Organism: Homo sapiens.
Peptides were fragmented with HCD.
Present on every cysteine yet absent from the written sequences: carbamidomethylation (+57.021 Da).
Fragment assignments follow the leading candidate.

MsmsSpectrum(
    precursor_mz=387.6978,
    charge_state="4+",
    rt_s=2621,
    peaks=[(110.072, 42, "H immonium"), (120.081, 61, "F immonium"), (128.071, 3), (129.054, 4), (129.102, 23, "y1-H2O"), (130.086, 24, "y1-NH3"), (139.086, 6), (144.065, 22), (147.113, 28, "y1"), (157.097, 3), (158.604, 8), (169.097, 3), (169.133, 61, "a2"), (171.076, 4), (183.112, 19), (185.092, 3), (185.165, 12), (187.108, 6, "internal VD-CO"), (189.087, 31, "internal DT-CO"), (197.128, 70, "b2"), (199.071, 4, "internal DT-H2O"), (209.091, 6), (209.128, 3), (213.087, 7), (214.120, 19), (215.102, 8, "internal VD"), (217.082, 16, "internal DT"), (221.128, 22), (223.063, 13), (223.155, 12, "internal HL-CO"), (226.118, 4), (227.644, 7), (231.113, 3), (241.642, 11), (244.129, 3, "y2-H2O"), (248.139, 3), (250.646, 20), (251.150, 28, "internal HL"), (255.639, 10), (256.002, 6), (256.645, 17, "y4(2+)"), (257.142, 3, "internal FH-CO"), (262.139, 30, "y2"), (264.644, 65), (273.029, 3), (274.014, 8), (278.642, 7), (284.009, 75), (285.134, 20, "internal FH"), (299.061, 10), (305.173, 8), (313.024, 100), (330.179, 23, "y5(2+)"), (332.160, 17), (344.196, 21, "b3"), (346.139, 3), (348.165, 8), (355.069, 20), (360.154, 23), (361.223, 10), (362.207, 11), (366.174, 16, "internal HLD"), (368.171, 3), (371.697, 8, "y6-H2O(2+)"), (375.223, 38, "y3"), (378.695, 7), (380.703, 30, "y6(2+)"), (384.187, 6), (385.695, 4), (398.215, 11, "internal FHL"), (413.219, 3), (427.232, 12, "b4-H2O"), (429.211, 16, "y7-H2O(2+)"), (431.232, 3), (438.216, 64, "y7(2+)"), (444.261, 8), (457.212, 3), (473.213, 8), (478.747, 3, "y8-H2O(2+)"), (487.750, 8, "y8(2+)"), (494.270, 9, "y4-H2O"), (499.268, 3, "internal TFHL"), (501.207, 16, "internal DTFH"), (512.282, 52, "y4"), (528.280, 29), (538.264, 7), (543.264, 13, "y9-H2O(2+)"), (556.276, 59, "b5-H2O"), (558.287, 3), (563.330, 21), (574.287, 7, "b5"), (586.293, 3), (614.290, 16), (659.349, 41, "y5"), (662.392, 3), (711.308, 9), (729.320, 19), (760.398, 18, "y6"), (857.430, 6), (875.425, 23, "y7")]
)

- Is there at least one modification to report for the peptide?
  Modifications to report: none.

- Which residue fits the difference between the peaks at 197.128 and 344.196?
  Measured gap 147.068 versus residue mass 147.068: a match to phenylalanine (F).

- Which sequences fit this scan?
  PVFTEVDTFHLDK
P(correct): 0.99